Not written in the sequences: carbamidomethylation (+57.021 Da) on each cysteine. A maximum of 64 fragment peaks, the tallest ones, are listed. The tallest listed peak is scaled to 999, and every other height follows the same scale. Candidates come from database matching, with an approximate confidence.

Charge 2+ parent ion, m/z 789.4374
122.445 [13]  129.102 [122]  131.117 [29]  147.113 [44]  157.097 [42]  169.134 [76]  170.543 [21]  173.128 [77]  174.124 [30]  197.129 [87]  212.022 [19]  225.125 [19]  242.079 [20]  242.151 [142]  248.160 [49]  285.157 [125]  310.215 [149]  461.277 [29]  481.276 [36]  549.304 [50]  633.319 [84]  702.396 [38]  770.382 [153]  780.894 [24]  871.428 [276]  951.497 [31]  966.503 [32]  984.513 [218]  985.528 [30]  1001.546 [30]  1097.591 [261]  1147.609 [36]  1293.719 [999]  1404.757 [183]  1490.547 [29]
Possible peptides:
  (carb)-LQPVLLTHGDSVQK | 85%
Mods: carbamylation on the N-terminus
Molecular formula: C69H116N20O22
Calculated mass: 1576.8573 Da
Error: +1.9 ppm
Explained intensity: 83%
Backbone bonds with an ion: 9 of 13
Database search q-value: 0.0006
Stretches of unproven order: P3-V4, G9-D10, S11-Q13
Fragment matches:
y12: 1293.72
y8: 871.43
y10: 1097.59
y9: 984.51
y13-NH3: 1404.76
y7: 770.38
int(PVL): 310.22
b2: 285.16
a1: 129.10
int(PV): 197.13
y6: 633.32
int(PV-CO): 169.13
y10++: 549.30
y1: 147.11
b1: 157.10
y13-H2O++: 702.40
b4: 481.28
y9-H2O: 966.50
y4: 461.28

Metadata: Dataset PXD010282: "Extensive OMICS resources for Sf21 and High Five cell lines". Organisms in this study: Spodoptera frugiperda and Trichoplusia ni. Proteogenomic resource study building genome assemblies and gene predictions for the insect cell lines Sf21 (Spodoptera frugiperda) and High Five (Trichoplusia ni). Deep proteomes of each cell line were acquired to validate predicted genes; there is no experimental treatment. Conditions of this sample: strain: High Five; material: cells; extract: tryptic peptides, high pH reversed-phase prefractionated; method: MaxQuant Andromeda peak list, HCD FTMS. The proteins had been digested by trypsin. These are deconvoluted peaks, so an ion of higher charge, the precursor included, can appear at its 1+ m/z.